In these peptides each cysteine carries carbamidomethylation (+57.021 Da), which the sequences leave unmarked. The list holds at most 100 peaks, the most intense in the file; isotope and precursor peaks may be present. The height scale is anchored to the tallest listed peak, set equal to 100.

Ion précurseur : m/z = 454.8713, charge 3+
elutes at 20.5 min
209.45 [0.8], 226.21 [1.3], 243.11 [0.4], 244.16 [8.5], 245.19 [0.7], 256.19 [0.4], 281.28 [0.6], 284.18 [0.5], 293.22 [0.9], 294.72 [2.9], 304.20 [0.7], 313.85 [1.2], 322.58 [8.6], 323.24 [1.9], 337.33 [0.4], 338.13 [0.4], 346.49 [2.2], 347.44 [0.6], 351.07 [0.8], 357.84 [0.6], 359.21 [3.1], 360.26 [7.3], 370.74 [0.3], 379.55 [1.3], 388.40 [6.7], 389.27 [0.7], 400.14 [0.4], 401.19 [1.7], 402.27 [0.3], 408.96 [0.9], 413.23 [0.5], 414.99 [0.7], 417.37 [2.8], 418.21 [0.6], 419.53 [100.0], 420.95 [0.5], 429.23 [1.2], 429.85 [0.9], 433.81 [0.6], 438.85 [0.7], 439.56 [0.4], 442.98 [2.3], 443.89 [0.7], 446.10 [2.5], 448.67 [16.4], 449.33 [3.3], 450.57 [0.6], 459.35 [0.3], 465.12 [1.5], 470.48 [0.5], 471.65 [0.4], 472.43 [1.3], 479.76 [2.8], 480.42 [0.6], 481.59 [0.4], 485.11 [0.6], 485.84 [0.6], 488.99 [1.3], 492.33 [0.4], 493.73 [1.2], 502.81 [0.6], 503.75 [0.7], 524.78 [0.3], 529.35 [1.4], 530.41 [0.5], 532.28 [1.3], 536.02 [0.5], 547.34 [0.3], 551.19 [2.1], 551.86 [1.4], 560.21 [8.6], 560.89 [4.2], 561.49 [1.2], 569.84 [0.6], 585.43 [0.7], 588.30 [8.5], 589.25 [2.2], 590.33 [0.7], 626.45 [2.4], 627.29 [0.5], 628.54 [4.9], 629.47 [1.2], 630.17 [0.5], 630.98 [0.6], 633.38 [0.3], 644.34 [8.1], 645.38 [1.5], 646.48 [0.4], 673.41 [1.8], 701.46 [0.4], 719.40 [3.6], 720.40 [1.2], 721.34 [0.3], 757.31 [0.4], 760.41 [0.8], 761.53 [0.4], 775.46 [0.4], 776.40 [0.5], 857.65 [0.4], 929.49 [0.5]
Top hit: SHYAEMN[+0.9840]GIDPK (0.98)
Mods: deamidation on N7
Formula: C58H87N15O21S
Precursor mass error: -0.1 ppm
Share of listed intensity explained: 25%
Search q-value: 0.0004
Neutral mass: 1361.592 Da
Order not shown by the fragments: S1-E5, N7-G8, P11-K12
Interpreted peaks: 244.16 is y2 | 359.21 is y3 | 644.34 is y6 | 322.58 is y6^2+ | 388.40 is y7^2+ | 588.30 is b5 | 294.72 is b5^2+ | 719.40 is b6 | 446.10 is b8^2+ | 560.21 is b10^2+ | 551.19 is b10-18^2+ | 589.25 is b5 M+1 | 645.38 is y6 M+1 | 720.40 is b6 M+1

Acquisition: The sample was sourced from Eubacterium limosum. The sample: strain: ATCC 8486; material: cells; medium: defined medium with 50 mM proline betaine; treatment: growth substrate proline betaine. Enzyme: trypsin. Instrument = Orbitrap Fusion. Expect fragment mass errors of up to 0.5 m/z.